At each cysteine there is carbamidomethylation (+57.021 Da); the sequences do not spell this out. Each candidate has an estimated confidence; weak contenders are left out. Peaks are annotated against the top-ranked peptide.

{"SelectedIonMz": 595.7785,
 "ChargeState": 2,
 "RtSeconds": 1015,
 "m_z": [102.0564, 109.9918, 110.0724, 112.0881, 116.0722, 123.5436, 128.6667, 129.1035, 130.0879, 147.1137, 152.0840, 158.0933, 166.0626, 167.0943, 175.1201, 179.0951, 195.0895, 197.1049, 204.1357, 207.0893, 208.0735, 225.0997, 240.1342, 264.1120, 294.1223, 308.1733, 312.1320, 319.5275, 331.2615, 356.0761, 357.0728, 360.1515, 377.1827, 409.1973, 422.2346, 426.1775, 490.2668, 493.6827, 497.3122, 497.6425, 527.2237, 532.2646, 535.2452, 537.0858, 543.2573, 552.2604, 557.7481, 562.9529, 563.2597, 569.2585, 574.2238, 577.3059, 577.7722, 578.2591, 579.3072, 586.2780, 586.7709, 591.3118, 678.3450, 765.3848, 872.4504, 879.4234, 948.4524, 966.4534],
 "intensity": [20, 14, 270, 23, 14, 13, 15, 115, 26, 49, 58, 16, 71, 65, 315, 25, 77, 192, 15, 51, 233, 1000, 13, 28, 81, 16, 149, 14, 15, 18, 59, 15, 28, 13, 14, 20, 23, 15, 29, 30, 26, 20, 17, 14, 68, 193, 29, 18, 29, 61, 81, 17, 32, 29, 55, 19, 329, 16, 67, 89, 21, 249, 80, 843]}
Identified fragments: 110.0724 is H immonium; 112.0881 is R-NH3 immonium; 158.0933 is y1-NH3; 175.1201 is y1; 197.1049 is a2; 207.0893 is b2-H2O; 225.0997 is b2; 294.1223 is b3-H2O; 312.1320 is b3; 360.1515 is y3-NH3; 377.1827 is y3; 426.1775 is b4; 490.2668 is y4; 543.2573 is y10-H2O^2; 552.2604 is y10^2; 586.7709 is p-H2O^2; 591.3118 is y5; 678.3450 is y6; 765.3848 is y7; 879.4234 is y8; 948.4524 is y9-H2O; 966.4534 is y9
Hits: {"SHSNSSTLSDR": "99%"}
Mass error: +8.5 ppm
Source protein: Ral GTPase-activating protein subunit alpha-2 (RALGAPA2, Q2PPJ7)
Observed mass: 1189.542 Da
Order taken from the database: S9-D10

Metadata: Origin (species): Homo sapiens. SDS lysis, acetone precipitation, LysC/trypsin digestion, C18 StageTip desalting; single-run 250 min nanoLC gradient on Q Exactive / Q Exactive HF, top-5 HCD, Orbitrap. Sample details: material: cell line; strain: TYKNU. enzyme=trypsin. Precursor fragmentation: HCD.